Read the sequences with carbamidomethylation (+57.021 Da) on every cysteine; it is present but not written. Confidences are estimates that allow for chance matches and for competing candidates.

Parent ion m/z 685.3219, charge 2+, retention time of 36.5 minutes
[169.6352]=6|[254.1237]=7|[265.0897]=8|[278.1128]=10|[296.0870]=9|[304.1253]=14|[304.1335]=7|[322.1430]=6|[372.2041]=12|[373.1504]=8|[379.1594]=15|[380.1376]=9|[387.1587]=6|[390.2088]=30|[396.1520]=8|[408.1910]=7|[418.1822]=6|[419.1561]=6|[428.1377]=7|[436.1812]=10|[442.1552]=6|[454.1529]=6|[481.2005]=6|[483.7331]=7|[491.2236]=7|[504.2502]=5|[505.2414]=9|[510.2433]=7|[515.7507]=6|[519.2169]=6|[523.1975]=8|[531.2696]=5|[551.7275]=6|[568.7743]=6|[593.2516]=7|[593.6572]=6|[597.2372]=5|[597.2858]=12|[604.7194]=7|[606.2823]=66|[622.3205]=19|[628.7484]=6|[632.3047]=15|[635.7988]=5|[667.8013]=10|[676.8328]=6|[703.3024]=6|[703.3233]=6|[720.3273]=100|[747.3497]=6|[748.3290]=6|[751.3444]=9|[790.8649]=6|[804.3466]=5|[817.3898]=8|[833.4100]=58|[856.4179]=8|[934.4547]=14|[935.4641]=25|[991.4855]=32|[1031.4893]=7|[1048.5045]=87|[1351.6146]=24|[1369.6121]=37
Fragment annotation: 390.21 = y3, 505.24 = y4, 606.28 = y5, 720.33 = y6, 833.41 = y7, 934.45 = y8, 991.49 = y9, 1048.50 = y10, 322.14 = b3, 379.16 = b4, 436.18 = b5, 372.20 = y3-H2O, 703.30 = y6-NH3, 1031.49 = y10-NH3, 515.75 = y10-H2O²⁺, 597.29 = y11-H2O²⁺, 304.13 = b3-H2O, 519.22 = b6-H2O, 632.30 = b7-H2O, 278.11 = internal-GYG
Candidates, best first:
1. TGYGGTLNTDQSR	confident, 99%
PTMs: none
Bonds covered: 8 of 12
Order not shown by the fragments: T1-Y3, Q11-R13

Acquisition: In terms of species, the sample is from Schizosaccharomyces pombe 927. The sample: material: mitochondria; extract: anti-cMyc immunoprecipitate. Proteins were digested with trypsin. Data were collected on timsTOF Pro.